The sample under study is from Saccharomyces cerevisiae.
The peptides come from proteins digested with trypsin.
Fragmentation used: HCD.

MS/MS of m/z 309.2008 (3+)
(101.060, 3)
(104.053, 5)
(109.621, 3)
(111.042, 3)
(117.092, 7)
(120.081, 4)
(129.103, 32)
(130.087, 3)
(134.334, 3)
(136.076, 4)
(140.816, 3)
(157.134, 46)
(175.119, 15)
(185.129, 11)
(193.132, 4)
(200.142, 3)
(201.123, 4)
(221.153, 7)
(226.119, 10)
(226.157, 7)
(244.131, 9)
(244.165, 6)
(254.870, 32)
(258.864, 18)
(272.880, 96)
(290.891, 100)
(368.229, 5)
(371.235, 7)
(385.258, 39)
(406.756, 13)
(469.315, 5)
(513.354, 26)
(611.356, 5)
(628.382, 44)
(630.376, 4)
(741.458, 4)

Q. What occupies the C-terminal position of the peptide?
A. Arginine (R).

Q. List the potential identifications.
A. IAIDKPIR (near certain)

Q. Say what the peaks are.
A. a2 at 157.13, y1 at 175.12, b2 at 185.13, y3²⁺ at 193.13, y3-NH3 at 368.23, y6²⁺ at 371.24, y3 at 385.26, y7²⁺ at 406.76, y4 at 513.35, y5-NH3 at 611.36, y5 at 628.38, y6 at 741.46

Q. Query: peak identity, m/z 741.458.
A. The signal at m/z 741.458 corresponds to y6, namely the last 6 residues (IDKPIR), charge 1+.

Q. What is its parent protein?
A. Aldehyde dehydrogenase 5, mitochondrial (ALD5, P40047), residues 513 to 520.

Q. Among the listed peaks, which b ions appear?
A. b2.

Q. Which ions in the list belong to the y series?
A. y1, y3, y4, y5, y6 and y7.